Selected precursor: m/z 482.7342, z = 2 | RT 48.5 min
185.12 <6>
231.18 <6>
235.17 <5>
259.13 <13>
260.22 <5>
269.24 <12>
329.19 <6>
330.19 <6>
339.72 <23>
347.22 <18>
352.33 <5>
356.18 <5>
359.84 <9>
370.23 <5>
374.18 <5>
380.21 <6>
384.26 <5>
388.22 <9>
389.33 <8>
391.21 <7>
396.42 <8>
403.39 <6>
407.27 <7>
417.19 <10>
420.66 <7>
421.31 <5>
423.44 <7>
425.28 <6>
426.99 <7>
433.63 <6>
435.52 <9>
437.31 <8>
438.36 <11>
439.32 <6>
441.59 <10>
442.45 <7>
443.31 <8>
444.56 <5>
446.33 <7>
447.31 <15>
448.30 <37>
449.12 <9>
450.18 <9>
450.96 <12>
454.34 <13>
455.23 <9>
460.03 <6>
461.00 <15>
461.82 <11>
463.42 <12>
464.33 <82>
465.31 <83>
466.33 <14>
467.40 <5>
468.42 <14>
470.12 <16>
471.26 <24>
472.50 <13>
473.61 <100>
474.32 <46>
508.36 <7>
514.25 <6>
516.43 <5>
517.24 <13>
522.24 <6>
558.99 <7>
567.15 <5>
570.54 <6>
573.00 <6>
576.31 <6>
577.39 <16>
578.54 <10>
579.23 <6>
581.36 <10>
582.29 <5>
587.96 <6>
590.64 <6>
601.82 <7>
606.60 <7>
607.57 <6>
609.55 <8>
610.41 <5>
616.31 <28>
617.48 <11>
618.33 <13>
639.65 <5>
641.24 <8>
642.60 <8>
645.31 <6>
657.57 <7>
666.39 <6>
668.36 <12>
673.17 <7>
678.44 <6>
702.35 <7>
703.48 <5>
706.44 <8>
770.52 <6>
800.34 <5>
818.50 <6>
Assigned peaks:
m/z 231.18: a2
m/z 259.13: b2
m/z 260.22: y2
m/z 330.19: y3-NH3
m/z 347.22: y3
m/z 370.23: b3-H2O
m/z 388.22: b3
m/z 448.30: y4
m/z 449.12: y4 isotope
m/z 473.61: p-H2O++
m/z 517.24: b4
m/z 577.39: y5
m/z 618.33: b5
m/z 706.44: y6
m/z 800.34: b7-H2O
Shortlist: {"[-17.0265]-QFEETSLK": 0.99}
Mods: cyclisation to pyroglutamate on the N-terminus; Precursor mass error: -1.1 ppm; Cleavages seen: 5 of 7; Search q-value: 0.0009; Organism: Clostridioides difficile; Order not shown by the fragments: Q1-F2, L7-K8

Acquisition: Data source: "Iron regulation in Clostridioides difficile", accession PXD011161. The sample derives from Clostridioides difficile 050-P50-2011. The digesting enzyme was trypsin. Mass spectrometer LTQ Orbitrap Elite, fragmentation CID. Low-resolution MS/MS; allow 0.5 m/z on fragment masses.